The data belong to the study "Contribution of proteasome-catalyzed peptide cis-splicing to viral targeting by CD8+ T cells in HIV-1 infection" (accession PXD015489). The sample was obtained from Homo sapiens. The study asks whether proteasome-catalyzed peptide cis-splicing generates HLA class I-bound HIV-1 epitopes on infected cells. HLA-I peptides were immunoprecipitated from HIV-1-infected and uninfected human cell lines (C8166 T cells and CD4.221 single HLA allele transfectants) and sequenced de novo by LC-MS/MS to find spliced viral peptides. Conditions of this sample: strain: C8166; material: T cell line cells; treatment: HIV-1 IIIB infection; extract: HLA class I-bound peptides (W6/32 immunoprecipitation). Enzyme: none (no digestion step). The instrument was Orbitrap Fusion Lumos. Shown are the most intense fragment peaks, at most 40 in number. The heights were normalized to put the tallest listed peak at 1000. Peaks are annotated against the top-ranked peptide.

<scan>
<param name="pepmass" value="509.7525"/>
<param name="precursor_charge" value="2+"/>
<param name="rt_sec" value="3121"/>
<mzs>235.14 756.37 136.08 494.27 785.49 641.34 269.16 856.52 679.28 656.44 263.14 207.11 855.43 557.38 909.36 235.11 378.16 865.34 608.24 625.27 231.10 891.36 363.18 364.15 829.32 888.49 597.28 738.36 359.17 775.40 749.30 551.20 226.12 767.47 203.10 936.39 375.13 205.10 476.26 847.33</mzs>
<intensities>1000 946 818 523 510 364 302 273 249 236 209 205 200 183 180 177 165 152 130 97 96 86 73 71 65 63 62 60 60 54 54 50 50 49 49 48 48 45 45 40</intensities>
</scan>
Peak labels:
a2	235.14
y6	756.37
immonium Y	136.08
y4	494.27
y5	641.34
y2	269.16
b2	263.14
y7	855.43
b3	378.16
int(PQH)	363.18
y6-H2O	738.36
int(PQ)	226.12
y4-H2O	476.26
Leading candidate: YVDFPQHL [99%]
Molecular formula: C49H67N11O13 | Precursor mass error: -1.5 ppm | Share of listed intensity explained: 59% | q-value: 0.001 | Organism: Homo sapiens | Residues whose order the peaks leave open: P5-Q6, H7-L8